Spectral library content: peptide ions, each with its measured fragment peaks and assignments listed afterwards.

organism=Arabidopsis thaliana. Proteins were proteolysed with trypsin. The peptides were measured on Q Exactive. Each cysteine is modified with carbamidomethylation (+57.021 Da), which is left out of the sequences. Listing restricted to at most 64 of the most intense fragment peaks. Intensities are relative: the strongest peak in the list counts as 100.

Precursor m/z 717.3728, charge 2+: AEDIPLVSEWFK
1005.544 (100) [y8]
316.113 (47) [b3]
696.341 (11) [y5]
795.412 (11) [y6]
866.551 (11)
401.205 (10)
656.413 (8)
480.275 (8)
503.281 (7) [y8(2+)]
1233.653 (7) [y10]
712.370 (7) [PLVSEW internal]
1026.506 (6)
908.486 (6) [y7]
526.293 (5)
732.439 (5)
609.301 (4) [y4]
859.441 (3)
569.379 (3)
970.468 (2)
684.378 (2)
Match confidence: confident, 99%